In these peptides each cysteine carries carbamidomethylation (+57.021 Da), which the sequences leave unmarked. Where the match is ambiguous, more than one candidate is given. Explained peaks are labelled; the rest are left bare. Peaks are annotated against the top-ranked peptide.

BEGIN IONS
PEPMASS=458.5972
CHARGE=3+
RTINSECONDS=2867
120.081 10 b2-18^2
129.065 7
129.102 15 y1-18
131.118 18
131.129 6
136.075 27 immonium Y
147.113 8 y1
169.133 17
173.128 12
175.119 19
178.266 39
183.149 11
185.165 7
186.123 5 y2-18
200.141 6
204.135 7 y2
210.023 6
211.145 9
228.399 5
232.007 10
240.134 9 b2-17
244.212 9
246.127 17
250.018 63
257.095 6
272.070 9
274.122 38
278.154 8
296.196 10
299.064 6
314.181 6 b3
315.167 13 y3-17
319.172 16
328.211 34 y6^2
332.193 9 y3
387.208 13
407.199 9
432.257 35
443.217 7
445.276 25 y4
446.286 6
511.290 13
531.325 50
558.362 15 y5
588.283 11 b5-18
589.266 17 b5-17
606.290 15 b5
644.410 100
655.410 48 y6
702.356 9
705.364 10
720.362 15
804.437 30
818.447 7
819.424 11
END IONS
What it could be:
1. QKGEYLPLLQGK - near certain, 99%
Modified residues: none
Elemental formula: C63H104N16O18
Monoisotopic mass: 1372.7715 Da
Error: -1.2 ppm
Explained intensity: 29%
Bonds covered: 8 of 11
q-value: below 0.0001
Neutral mass: 1372.770 Da
Residues the ladder does not order: Q1-G3, E4-Y5

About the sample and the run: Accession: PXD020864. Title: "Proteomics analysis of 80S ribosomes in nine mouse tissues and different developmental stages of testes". The biological source of the sample is Mus musculus. The sample: material: liver; time: adult; extract: 80S ribosome (monosome) proteins. The enzyme used for digestion was trypsin. Instrument = Orbitrap Fusion Lumos; fragmentation = HCD.